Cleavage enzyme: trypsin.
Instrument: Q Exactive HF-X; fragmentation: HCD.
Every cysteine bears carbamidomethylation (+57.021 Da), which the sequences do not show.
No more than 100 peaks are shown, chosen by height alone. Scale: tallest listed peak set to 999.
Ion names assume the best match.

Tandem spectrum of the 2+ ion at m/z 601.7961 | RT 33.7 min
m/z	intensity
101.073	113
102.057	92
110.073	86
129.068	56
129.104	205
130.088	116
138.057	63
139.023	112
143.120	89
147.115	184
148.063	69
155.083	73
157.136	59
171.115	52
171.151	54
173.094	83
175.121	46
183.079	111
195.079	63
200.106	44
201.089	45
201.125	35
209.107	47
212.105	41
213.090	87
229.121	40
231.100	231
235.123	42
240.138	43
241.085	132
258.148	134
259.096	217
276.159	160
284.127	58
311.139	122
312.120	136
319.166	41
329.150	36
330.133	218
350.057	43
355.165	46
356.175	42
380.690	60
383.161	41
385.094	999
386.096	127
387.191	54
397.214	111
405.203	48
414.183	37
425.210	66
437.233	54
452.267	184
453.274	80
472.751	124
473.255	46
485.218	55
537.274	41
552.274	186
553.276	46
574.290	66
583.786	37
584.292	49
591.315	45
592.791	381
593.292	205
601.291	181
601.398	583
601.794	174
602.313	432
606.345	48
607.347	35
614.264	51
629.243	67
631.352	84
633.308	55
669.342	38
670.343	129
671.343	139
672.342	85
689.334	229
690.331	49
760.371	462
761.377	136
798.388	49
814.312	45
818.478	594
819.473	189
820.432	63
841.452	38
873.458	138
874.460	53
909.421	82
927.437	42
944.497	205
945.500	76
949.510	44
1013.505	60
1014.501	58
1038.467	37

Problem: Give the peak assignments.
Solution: 147.115 [y1], 276.159 [y2], 405.203 [y3], 552.274 [y4], 689.334 [y5], 760.371 [y6], 380.690 [y6++], 873.458 [y7], 437.233 [y7++], 944.497 [y8], 472.751 [y8++], 537.274 [y9++], 259.096 [b2], 330.133 [b3], 798.388 [b7], 927.437 [b8], 129.104 [y1-H2O], 130.088 [y1-NH3], 258.148 [y2-H2O], 387.191 [y3-H2O], 241.085 [b2-H2O], 312.120 [b3-H2O], 425.210 [b4-H2O], 633.308 [b6-H2O], 909.421 [b8-H2O], 1038.467 [b9-H2O], 102.057 [a1], 231.100 [a2], 592.791 [precursor-H2O++], 601.794 [precursor++], 173.094 [internal EA-CO], 183.079 [internal EA-H2O], 201.089 [internal EA], 209.107 [internal AH], 356.175 [internal AHF], 414.183 [internal HFE], 485.218 [internal AHFE], 110.073 [H immonium], 473.255 [y8++ isotope], 553.276 [y4 isotope], 593.292 [precursor-H2O++ isotope], 690.331 [y5 isotope], 761.377 [y6 isotope], 874.460 [y7 isotope], 945.500 [y8 isotope]

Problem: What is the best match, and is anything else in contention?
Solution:
1) EEAIAHFEEK, 99%